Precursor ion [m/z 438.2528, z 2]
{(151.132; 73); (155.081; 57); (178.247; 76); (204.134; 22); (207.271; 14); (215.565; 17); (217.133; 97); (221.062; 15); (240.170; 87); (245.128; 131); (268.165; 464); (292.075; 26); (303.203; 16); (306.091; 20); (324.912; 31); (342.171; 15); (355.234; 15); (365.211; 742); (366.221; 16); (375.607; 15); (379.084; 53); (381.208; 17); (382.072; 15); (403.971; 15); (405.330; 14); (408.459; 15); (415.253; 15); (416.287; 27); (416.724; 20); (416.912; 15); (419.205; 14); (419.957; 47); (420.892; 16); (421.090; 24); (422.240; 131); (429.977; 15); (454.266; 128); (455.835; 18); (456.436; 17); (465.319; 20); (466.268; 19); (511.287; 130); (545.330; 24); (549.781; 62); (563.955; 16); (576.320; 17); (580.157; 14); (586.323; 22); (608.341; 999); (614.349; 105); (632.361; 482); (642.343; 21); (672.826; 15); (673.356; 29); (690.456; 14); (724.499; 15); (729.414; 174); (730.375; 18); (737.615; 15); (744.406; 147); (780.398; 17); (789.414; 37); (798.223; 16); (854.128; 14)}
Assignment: GPLPGPPGAL
Posterior probability: 0.65
Runners-up: GPLPGPGPAL 0.20
The fragments do not clearly separate these candidates.
Labelled peaks (best match): 155.081 b2, 240.170 a3, 268.165 b3, 422.240 b5, 454.266 y5, 511.287 y6, 608.341 y7, 744.406 b9

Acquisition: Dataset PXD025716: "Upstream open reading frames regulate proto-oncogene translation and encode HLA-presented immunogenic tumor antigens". The sample was obtained from Homo sapiens. HLA class I immunoaffinity purification with pan-HLA antibody W6/32 from CD34-enriched progenitor cells; peptides separated on 25 cm PepMap nano-LC column, 90 min gradient, Orbitrap Fusion Lumos, data-dependent top-speed CID, m/z 400–650. Sample details: material: CD34-enriched hematopoietic progenitor cells from mobilized blood; clinical group: benign (no hematological malignancy); extract: HLA class I peptides (W6/32 immunoaffinity); method: nano-LC-MS/MS, Orbitrap Fusion Lumos, CID, positive. The peptides were not produced by a protease digestion step. Fragmentation by CID.